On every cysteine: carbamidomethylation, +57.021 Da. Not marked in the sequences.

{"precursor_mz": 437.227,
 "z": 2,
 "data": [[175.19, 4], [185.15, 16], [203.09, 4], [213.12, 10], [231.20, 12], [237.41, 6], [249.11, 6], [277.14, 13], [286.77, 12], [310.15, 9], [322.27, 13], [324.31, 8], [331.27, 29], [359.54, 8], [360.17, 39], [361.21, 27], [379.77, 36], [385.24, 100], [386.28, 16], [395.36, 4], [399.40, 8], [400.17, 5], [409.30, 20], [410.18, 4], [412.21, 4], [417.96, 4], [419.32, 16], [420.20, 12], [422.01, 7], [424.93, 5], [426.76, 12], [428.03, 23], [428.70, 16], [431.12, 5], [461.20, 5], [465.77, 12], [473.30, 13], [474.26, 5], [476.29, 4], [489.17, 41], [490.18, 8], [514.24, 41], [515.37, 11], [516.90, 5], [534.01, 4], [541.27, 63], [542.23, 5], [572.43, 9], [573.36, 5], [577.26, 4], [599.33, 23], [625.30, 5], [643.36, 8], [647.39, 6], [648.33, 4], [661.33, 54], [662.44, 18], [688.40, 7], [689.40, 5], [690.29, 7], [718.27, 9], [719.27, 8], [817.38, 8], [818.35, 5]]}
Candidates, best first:
1. DPFEPLR [0.99]
PTMs: none; Elemental formula: C40H60N10O12; Calculated monoisotopic mass: 872.4392 Da; Matched intensity: 47%
Annotation: [(175.19, "y1"), (185.15, "a2"), (213.12, "b2"), (331.27, "y5^2"), (360.17, "b3"), (379.77, "y6^2"), (385.24, "y3"), (386.28, "y3 13C"), (461.20, "a4"), (489.17, "b4"), (490.18, "b4 13C"), (514.24, "y4"), (515.37, "y4 13C"), (643.36, "y5-H2O"), (661.33, "y5"), (662.44, "y5 13C")]

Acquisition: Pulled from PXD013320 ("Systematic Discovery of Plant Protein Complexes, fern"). Species sampled: Ceratopteris richardii. Conditions of this sample: run type: fraction series; material: frond extract; extract: native extract, size exclusion chromatography. Digestion: trypsin. Instrument | Orbitrap Fusion. Expect fragment mass errors of up to 0.5 m/z.